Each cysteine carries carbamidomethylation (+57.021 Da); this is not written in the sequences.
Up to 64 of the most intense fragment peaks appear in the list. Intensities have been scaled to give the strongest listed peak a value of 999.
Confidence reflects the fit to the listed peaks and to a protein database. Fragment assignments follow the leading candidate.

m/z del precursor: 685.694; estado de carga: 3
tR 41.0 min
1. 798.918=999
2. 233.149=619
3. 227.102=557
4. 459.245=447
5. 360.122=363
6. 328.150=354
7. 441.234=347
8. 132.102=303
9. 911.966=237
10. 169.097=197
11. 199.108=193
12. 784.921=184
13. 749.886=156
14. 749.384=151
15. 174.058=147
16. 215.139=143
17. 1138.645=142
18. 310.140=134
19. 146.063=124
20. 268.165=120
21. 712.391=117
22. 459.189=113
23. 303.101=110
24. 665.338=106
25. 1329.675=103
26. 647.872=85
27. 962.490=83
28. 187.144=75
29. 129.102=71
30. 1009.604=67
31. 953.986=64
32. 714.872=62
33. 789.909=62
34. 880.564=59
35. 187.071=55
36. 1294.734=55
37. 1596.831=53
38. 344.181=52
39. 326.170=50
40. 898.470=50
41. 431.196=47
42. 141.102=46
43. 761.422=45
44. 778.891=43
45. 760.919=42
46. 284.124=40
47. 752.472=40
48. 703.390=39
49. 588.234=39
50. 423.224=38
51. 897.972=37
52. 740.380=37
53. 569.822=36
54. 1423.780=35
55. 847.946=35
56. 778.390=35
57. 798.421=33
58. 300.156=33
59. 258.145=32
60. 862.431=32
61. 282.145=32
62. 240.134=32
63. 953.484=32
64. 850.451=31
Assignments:
132.102: y1
233.149: y2
459.245: y4
174.058: b1
303.101: b2
360.122: b3
459.189: b4
588.234: b5
1329.675: b11
665.338: b11(2+)
749.384: b13(2+)
1596.831: b14
798.918: b14(2+)
911.966: b16(2+)
962.490: b17(2+)
215.139: y2-18
344.181: y3-18
441.234: y4-18
740.380: b13-18(2+)
789.909: b14-18(2+)
953.484: b17-18(2+)
953.986: b17-17(2+)
146.063: a1
431.196: a4
141.102: PA-28 internal
169.097: PA internal
187.071: EG internal
199.108: PE-28 internal
227.102: PE internal
240.134: EK-18 internal
258.145: EK internal
268.165: VPA internal
310.140: PET-18 internal
326.170: EVP internal
328.150: PET internal
749.886: b13(2+) 13C
Leading candidate: (ac)-MEGVEEKKKEVPAVPETL - firm, 99%
Elemental formula: C90H151N21O31S
Theoretical neutral mass: 2054.0606 Da
Explained intensity: 81%
Cleavages seen: 10 of 17
Organism: Homo sapiens

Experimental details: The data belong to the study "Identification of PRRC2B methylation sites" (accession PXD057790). The sample under study is from Homo sapiens. Recorded for this sample: strain: HEK 293T; extract: chymotrypsin digest. The peptides result from digestion with chymotrypsin. Acquisition: HCD on Q Exactive.